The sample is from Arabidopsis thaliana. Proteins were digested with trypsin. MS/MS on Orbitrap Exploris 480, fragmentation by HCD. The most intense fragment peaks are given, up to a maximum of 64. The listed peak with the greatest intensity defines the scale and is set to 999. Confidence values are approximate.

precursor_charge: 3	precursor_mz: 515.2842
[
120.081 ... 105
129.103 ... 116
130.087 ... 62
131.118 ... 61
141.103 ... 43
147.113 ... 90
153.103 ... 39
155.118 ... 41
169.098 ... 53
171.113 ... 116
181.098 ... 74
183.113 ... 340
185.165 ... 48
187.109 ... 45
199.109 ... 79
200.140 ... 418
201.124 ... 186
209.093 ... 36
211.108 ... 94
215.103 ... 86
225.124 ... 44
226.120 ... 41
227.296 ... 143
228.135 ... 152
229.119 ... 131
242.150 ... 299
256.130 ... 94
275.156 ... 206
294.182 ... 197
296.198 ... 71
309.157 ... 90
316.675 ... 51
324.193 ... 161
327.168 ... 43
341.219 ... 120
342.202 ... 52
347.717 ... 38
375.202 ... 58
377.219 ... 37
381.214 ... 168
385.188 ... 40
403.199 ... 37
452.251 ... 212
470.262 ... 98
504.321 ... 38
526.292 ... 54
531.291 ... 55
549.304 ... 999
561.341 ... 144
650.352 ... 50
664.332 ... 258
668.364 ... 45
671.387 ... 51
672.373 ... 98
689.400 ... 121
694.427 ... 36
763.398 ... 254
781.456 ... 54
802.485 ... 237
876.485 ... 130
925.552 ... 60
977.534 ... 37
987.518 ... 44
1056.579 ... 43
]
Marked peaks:
y1 +K	147.113
y2 +F	294.182
y3 +S	381.214
y4 +A	452.251
y5 +P	549.304
y5(2+)	275.156
y6 +D	664.332
y7 +V	763.398
y8 +I	876.485
y9 +T	977.534
b2 +EV	229.119
b3 +I	342.202
b4 +Q	470.262
b6 +PT	668.364
y1-H2O	129.103
y1-NH3	130.087
y5-H2O	531.291
y10-H2O	1056.579
b2-H2O	211.108
b3-H2O	324.193
b6-H2O	650.352
a2	201.124
int PA-CO	141.103
int PA	169.098
int PT-CO	171.113
int PT-H2O	181.098
int VD-CO	187.109
int PT	199.109
int VD	215.103
int QP	226.120
int IQ	242.150
int PAS	256.130
int QPT-H2O	309.157
int QPT	327.168
int VIQ	341.219
int PASF	403.199
int PTIVD	526.292
immonium F	120.081
ID: EVIQPTIVDPASFK
Conf.: 99%
Theoretical neutral mass: 1542.8294 Da; Error: +0.9 ppm; Intensity explained: 67%; Bonds covered: 12 of 13; Precursor neutral mass: 1542.831 Da; Residues whose order the peaks leave open: E1-V2